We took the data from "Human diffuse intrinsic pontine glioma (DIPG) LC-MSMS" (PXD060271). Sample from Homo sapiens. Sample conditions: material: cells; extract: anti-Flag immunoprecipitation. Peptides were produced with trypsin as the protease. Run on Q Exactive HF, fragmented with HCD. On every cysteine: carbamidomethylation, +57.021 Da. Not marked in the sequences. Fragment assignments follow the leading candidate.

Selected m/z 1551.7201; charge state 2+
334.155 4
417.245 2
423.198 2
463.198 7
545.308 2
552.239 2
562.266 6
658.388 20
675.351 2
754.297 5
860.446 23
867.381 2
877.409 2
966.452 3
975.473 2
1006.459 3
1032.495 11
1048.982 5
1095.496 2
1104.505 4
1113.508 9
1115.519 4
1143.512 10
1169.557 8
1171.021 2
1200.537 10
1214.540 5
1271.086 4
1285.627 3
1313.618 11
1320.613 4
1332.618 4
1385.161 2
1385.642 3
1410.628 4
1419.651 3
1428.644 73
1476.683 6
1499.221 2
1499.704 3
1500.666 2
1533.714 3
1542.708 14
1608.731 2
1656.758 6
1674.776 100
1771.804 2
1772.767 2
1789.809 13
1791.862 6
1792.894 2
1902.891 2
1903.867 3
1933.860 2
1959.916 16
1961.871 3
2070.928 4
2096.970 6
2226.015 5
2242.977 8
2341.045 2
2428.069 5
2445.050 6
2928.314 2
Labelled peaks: 417.25: y(3); 545.31: y(4); 658.39: y(5); 860.45: y(7); 975.47: y(8); 1032.50: y(9); 1169.56: y(10); 1332.62: y(11); 1419.65: y(12); 1476.68: y(13); 1674.78: y(15); 1789.81: y(16); 1902.89: y(17); 1959.92: y(18); 2096.97: y(19); 1048.98: y(19)(2+); 2226.02: y(20); 1113.51: y(20)(2+); 2341.05: y(21); 1171.02: y(21)(2+); 2428.07: y(22); 1214.54: y(22)(2+); 1271.09: y(23)(2+); 1320.61: y(24)(2+); 334.16: b(2); 463.20: b(3); 562.27: b(4); 675.35: b(5); 877.41: b(7); 1006.46: b(8); 1143.51: b(9); 1200.54: b(10); 1313.62: b(11); 1428.64: b(12); 1933.86: b(17); 2070.93: b(18); 2242.98: b(20); 2445.05: b(22); 2928.31: b(26); 1656.76: y(15)-H2O; 1771.80: y(16)-H2O; 1772.77: y(16)-NH3; 1104.51: y(20)-H2O(2+); 1410.63: b(12)-H2O; 1608.73: b(14)-H2O; 1115.52: a(9); 1285.63: a(11); 1542.71: prec-H2O(2+); 423.20: int. HGID
Best match: FWEVISDEHGIDPTGSYHGDSDLQLER - 0.99
Modified residues: none
Precursor mass error: +8.2 ppm
Bonds covered: 22 of 26
Observed mass: 3101.426 Da
Residues the ladder does not order: F1-W2, P13-T14, S21-D22, L25-E26